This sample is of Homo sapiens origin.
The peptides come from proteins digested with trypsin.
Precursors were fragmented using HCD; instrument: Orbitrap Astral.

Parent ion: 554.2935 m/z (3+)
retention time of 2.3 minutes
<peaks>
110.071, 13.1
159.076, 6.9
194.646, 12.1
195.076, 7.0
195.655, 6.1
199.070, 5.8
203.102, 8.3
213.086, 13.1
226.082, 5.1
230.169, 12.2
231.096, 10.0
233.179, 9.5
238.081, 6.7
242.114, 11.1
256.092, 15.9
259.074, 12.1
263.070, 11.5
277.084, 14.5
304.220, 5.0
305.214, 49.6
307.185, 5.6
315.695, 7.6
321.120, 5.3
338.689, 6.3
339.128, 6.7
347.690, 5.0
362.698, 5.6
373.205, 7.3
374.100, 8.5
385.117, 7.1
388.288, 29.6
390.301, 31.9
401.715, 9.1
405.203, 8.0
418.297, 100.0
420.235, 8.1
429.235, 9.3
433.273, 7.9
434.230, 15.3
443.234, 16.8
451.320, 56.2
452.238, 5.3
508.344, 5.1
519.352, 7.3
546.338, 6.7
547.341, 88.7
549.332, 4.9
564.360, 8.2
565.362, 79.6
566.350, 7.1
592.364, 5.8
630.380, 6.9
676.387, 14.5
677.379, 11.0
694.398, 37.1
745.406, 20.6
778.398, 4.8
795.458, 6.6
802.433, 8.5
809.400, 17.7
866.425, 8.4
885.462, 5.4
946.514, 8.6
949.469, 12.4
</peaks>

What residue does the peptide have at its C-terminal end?
K, lysine.

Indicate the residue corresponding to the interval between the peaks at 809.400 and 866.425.
The match is glycine (G): gap 57.025, residue mass 57.021.

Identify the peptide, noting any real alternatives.
(tmtpro)-IEM(ox)DGTENK(tmtpro)
Chance of being right: 99%
Runners-up: none in contention

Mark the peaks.
b1 (418.297), b2 (547.341), y2 (565.362), y1 (451.320), intact tag (305.214), y3 (694.398), a1 (390.301), b4-CH4SO (745.406), b4 (809.400), y3-H2O (676.387), internal-EM(ox) (277.084), internal-TE-H2O (213.086), b6-H2O (949.469), internal-EM(ox)-H2O (259.074), internal-M(ox)D (263.070), y3-NH3 (677.379), internal-TE (231.096), b5 (866.425), internal-TE-CO (203.102), internal-GT (159.076), b3-CH4SO (630.380), y4 (795.458)

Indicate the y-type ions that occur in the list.
y1, y2, y3 and y4.

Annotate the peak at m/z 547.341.
m/z 547.341 is due to b2, that is, the first 2 residues (IE), charge 1+.

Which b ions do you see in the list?
b1, b2, b4 and b5.